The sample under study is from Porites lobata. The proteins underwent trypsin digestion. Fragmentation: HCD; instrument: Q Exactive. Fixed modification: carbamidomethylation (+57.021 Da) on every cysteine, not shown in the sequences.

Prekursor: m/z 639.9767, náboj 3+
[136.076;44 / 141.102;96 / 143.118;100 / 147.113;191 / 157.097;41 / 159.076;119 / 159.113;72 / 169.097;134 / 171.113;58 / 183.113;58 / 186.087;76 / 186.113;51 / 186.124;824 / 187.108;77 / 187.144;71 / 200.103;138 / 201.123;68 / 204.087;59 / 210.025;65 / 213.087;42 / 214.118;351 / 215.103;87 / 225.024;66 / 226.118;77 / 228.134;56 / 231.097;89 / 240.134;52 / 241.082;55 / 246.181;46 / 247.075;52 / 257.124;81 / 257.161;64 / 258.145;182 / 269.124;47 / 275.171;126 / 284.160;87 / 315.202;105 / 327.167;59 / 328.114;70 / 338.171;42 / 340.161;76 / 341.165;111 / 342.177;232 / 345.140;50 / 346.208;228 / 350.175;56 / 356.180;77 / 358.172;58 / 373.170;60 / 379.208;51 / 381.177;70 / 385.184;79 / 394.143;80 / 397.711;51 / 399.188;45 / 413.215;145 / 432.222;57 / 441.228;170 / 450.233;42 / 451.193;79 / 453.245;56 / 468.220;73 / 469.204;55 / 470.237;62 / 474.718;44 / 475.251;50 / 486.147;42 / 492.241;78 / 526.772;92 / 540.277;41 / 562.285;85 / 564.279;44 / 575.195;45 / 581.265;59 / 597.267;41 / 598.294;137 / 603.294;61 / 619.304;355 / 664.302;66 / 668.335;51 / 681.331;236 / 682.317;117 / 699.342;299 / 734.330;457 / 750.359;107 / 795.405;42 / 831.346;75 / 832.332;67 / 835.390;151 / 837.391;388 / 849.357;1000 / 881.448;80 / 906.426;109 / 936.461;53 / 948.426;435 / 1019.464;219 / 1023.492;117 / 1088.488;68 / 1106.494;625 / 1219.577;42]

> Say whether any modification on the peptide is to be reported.
No, none to report.

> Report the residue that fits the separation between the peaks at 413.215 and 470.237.
Delta = 57.022; match: glycine (G) (residue mass 57.021).

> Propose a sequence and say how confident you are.
NVQAGQTISAVDDGSEAQK, probability 99%

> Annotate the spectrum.
849.36 (y8+), 186.12 (a2+), 1106.49 (y11+), 734.33 (y7+), 948.43 (y9+), 619.30 (y6+), 214.12 (b2+), 699.34 (b7+), 681.33 (b7-H2O+), 342.18 (b3+), 346.21 (y3+), 1019.46 (y10+), 147.11 (y1+), 258.15 (y2-NH3+), 413.22 (b4+), 200.10 (internal QA), 598.29 (b6+), 275.17 (y2+), 159.08 (internal SA), 682.32 (b7-NH3+), 143.12 (internal AV-CO), 215.10 (internal VD), 562.29 (y5+), 257.12 (internal QAG), 881.45 (b9-H2O+), 385.18 (internal QAGQ), 187.11 (internal VD-CO), 186.09 (internal GQ), 831.35 (y8-H2O+), 1088.49 (y11-H2O+), 201.12 (internal IS), 832.33 (y8-NH3+), 257.16 (y2-H2O+), 470.24 (b5+), 373.17 (internal SAVD), 581.27 (b6-NH3+), 183.11 (internal IS-H2O), 171.11 (internal AV), 358.17 (internal AGQT), 228.13 (internal VQ), 475.25 (y4+), 345.14 (internal GSEA), 474.72 (y9++), 1219.58 (y12+), 795.41 (b8-NH3+)

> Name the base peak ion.
Assignment for m/z 849.357: y8+, i.e. the last 8 residues (DDGSEAQK), charge 1+.